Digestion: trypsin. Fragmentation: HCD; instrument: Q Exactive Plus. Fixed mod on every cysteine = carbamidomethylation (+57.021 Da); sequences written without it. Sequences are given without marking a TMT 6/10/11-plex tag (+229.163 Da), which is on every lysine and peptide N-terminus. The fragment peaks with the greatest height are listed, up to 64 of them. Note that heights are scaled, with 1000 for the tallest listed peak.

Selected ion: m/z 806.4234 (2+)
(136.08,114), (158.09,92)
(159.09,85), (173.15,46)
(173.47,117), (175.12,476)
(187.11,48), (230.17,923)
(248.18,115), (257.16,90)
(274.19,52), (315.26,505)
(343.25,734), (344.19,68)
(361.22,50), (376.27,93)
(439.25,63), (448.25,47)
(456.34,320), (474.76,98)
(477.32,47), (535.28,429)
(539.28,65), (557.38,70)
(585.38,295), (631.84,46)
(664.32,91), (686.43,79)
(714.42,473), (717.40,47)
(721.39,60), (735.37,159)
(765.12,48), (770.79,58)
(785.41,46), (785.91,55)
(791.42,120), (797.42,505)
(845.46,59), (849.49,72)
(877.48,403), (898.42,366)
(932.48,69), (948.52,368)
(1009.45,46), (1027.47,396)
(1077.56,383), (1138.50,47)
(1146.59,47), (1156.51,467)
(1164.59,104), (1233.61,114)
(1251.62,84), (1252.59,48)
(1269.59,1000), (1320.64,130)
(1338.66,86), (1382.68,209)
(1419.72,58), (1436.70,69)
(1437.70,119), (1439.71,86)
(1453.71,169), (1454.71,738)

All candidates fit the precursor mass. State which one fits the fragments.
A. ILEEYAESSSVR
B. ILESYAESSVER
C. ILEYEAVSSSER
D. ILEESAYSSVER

A, i.e. ILEEYAESSSVR.

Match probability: 99%
Fragment matches:
136.08,immonium Y
158.09,y(1)-NH3
175.12,y(1)
187.11,int SV
230.17,cleaved tag
257.16,y(2)-NH3
274.19,y(2)
315.26,a(1)
343.25,b(1)
344.19,y(3)-NH3
361.22,y(3)
448.25,y(4)
456.34,b(2)
535.28,y(5)
557.38,a(3)
585.38,b(3)
664.32,y(6)
686.43,a(4)
714.42,b(4)
735.37,y(7)
797.42,precursor-H2O 2+
849.49,a(5)
877.48,b(5)
898.42,y(8)
948.52,b(6)
1009.45,y(9)-H2O
1027.47,y(9)
1077.56,b(7)
1138.50,y(10)-H2O
1146.59,b(8)-H2O
1156.51,y(10)
1164.59,b(8)
1233.61,b(9)-H2O
1269.59,y(11)
1320.64,b(10)-H2O
1338.66,b(10)
1419.72,b(11)-H2O